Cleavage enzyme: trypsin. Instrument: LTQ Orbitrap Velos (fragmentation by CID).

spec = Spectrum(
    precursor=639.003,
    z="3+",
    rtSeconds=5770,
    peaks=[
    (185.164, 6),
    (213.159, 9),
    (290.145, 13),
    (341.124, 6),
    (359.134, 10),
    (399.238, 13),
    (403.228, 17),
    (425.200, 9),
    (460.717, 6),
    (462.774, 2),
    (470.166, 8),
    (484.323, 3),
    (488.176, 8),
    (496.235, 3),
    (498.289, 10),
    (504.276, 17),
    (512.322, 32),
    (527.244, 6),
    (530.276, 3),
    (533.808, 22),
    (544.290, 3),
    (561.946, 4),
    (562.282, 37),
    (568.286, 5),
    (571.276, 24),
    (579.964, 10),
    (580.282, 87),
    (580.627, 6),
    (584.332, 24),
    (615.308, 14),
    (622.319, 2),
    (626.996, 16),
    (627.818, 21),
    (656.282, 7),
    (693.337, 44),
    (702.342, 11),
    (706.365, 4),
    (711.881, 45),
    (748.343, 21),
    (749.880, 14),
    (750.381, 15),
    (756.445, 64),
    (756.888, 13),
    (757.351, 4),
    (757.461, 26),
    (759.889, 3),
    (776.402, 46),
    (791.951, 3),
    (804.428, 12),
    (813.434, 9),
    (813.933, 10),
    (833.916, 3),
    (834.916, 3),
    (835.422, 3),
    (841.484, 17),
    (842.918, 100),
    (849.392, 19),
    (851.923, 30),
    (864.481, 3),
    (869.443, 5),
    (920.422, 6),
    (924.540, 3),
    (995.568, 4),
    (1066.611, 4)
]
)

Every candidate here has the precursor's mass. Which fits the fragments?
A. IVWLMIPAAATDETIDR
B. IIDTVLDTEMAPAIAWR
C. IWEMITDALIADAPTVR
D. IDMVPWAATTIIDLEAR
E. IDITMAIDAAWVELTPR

Best fit: A
A count of matched b and y ions gives 19 for A, 0 for B, 0 for C, 0 for D and 0 for E.

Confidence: firm, 99%
Fragment assignments: [(185.164, "a2"), (213.159, "b2"), (290.145, "y2"), (399.238, "b3"), (403.228, "y3"), (425.200, "y7(2+)"), (460.717, "y8(2+)"), (484.323, "a4"), (496.235, "y9(2+)"), (504.276, "y4"), (512.322, "b4"), (527.244, "int(PAAATD)"), (530.276, "int(VWLM)"), (544.290, "int(WLMI)"), (568.286, "y15(3+)"), (571.276, "y11-H2O(2+)"), (580.282, "y11(2+)"), (615.308, "y5-H2O"), (627.818, "y12-H2O(2+)"), (693.337, "y13-H2O(2+)"), (702.342, "y13(2+)"), (748.343, "y6"), (749.880, "y14-H2O(2+)"), (750.381, "y14-H2O(2+)+i"), (756.445, "b6"), (842.918, "y15-H2O(2+)"), (849.392, "y7"), (851.923, "y15(2+)"), (920.422, "y8"), (924.540, "b8"), (995.568, "b9"), (1066.611, "b10")]